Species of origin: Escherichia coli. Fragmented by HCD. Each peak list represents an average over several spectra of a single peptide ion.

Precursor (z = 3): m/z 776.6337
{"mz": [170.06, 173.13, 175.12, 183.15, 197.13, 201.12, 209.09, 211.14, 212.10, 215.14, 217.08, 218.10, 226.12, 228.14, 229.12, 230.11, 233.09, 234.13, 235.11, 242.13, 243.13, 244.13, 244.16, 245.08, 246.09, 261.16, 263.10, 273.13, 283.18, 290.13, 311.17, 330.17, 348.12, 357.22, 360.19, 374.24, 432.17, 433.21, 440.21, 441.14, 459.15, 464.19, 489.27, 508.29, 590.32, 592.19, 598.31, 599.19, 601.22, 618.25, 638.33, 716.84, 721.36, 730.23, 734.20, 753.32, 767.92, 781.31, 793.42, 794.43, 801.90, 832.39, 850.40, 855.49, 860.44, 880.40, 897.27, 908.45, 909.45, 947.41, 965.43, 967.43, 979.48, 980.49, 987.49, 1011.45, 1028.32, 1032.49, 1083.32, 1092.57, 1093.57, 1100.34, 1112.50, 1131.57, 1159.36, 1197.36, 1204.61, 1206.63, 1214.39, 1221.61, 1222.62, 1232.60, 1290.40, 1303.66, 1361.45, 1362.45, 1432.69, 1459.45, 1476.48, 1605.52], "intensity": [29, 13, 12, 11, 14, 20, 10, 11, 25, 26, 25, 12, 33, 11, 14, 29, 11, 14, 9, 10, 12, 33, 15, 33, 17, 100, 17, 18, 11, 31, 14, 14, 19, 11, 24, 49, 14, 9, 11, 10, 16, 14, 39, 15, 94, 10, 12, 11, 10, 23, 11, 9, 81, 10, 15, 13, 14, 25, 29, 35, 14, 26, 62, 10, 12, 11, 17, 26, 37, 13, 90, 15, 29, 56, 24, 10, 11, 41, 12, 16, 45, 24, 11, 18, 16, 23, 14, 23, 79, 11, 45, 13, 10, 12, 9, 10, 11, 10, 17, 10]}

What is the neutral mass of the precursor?
Take the m/z, subtract 1.00728, multiply what remains by 3, and you get 2326.879 Da.

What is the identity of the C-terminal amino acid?
K, lysine.

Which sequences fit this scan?
WMYHYCCDNFDEMTDINK - 99%

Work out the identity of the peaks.
- 261.16: y2
- 590.32: y5
- 965.43: y8
- 721.36: y6
- 850.40: y7
- 374.24: y3
- 489.27: y4
- 244.13: y2-NH3
- 290.13: a2
- 832.39: y7-H2O
- 781.31: b5
- 618.25: b4
- 348.12: int. MTD
- 330.17: int. TDI
- 432.17: int. MYH
- 464.19: int. YHY
- 753.32: a5
- 357.22: y3-NH3
- 1112.50: y9